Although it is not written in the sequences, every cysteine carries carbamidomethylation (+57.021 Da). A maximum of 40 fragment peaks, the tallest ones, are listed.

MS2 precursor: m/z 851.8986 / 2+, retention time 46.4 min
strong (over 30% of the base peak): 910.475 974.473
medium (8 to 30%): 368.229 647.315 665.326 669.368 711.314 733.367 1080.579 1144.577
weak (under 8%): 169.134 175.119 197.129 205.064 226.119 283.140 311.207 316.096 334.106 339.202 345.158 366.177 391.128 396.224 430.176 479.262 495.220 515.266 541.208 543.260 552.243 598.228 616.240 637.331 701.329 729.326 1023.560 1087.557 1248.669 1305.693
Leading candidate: GEM[Oxidation]GPAGIP[Oxidation]GAP[Oxidation]GLM[Oxidation]GAR 40%
Neutral mass: 1701.783 Da
Fragment annotation: y1 175.119; internal M[Oxidation]G 205.064; internal GPA 226.119; internal GPAG 283.140; b3-H2O 316.096; b3 334.106; internal PAGI 339.202; b4 391.128; b6-CH4SO 495.220; b6-H2O 541.208; b7-CH4SO 552.243; b7-H2O 598.228; b7 616.240; b8-CH4SO 665.326; y7-CH4SO 669.368; a8 701.329; b8-H2O 711.314; b8 729.326; y7 733.367; y10-CH4SO 910.475; y10 974.473; y11-CH4SO 1023.560; y12-CH4SO 1080.579; y11 1087.557; y12 1144.577; y14-CH4SO 1248.669; y15-CH4SO 1305.693

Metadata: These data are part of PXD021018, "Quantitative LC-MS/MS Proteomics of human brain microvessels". Sample source (organism): Homo sapiens. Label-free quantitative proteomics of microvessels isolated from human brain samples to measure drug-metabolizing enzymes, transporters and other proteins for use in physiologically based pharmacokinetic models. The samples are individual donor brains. Conditions of this sample: material: brain microvessels; extract: tryptic peptides (FASP). Digested with trypsin. Fragmentation by HCD; spectra measured on Q Exactive HF.